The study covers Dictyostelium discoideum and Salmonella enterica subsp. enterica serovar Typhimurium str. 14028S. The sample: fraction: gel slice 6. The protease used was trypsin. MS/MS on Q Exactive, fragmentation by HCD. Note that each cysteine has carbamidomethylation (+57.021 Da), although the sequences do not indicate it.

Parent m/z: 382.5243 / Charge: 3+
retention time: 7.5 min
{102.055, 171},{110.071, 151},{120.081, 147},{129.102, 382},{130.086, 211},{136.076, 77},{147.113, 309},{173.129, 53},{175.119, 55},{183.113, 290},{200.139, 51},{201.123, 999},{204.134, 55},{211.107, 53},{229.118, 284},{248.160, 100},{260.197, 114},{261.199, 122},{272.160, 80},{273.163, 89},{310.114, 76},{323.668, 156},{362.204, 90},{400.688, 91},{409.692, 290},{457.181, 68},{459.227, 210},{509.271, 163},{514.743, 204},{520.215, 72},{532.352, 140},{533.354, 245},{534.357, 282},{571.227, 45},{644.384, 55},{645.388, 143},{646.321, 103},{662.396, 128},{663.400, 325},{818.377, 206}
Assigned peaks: 102.055: immonium E | 110.071: immonium H | 120.081: immonium F | 129.102: y1-H2O | 130.086: y1-NH3 | 147.113: y1 | 201.123: a2 | 211.107: b2-H2O | 229.118: b2 | 248.160: y2 | 310.114: internal GDH | 323.668: y5++ | 362.204: y3 | 400.688: y7-H2O++ | 409.692: y7++ | 457.181: internal GDHF | 459.227: y8++ | 509.271: y4 | 514.743: y9-H2O++ | 818.377: y7
Sequence: VEVGDHFNTK [0.99]
Modifications: none | Bond coverage: 7 of 9 | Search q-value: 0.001 | From protein: Dihydrolipoyl dehydrogenase, mitochondrial (lpd, Q54EW8) | Location: 317-326 | Precursor neutral mass: 1144.551 Da